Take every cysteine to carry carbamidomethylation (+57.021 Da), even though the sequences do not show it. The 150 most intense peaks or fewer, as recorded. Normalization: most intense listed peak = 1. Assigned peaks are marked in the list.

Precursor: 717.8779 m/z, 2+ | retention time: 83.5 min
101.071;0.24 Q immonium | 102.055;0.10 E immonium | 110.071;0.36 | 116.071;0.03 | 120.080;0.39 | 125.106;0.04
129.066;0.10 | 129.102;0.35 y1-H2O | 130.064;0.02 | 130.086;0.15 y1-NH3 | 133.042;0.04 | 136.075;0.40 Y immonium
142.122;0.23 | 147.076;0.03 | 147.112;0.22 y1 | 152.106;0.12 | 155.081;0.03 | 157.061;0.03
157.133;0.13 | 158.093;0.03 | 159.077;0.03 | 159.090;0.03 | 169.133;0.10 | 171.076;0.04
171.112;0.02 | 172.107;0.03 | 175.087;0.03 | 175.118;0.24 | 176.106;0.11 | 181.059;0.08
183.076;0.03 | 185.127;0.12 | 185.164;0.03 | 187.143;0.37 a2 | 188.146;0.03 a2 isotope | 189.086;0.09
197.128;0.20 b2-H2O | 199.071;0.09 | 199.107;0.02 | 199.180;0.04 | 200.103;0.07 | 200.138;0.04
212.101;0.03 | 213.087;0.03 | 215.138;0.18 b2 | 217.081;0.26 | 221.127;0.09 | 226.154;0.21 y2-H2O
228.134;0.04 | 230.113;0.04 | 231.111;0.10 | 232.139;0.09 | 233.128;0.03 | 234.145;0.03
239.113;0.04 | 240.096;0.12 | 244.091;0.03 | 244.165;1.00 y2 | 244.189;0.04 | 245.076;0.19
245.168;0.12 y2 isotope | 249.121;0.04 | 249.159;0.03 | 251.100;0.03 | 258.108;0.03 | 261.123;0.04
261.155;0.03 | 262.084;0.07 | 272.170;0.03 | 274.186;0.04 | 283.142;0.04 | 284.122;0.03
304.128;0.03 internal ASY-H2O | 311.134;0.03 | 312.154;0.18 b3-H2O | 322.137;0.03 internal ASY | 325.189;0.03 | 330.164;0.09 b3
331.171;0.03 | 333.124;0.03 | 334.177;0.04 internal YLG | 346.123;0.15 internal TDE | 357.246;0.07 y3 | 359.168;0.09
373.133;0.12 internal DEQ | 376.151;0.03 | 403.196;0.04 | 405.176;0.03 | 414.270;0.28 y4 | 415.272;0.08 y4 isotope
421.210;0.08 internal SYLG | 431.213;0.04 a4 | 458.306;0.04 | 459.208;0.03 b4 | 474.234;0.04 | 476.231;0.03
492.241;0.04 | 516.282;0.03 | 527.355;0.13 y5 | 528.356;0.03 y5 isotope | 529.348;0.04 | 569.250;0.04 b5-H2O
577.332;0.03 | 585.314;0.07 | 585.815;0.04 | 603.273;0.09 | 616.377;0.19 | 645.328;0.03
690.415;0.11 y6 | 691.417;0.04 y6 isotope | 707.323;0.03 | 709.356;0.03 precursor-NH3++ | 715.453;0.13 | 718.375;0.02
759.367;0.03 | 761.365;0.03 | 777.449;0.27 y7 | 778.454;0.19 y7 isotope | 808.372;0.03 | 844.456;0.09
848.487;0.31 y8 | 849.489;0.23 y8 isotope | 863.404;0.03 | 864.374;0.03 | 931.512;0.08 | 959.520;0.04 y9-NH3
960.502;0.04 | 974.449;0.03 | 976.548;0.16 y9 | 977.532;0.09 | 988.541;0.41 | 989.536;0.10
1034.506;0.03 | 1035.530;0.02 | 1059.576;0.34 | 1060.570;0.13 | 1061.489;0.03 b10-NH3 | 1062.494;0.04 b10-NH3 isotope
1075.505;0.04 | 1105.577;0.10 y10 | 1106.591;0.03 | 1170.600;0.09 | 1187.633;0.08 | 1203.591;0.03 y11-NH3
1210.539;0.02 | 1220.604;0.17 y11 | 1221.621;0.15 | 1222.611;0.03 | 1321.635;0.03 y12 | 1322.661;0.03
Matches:
1. LTDEQASYLGLPK | 0.99
Modifications: none
Elemental formula: C64H103N15O22
Explained intensity: 47%
Organism: Mytilus edulis
Order not shown by the fragments: none

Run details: This sample is of Mytilus edulis origin. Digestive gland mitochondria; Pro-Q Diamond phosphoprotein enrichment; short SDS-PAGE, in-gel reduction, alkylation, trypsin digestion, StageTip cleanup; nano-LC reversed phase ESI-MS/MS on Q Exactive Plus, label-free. The sample: material: digestive gland mitochondria; extract: phosphoprotein enrichment; treatment: normoxic control. Protein digestion was performed with trypsin.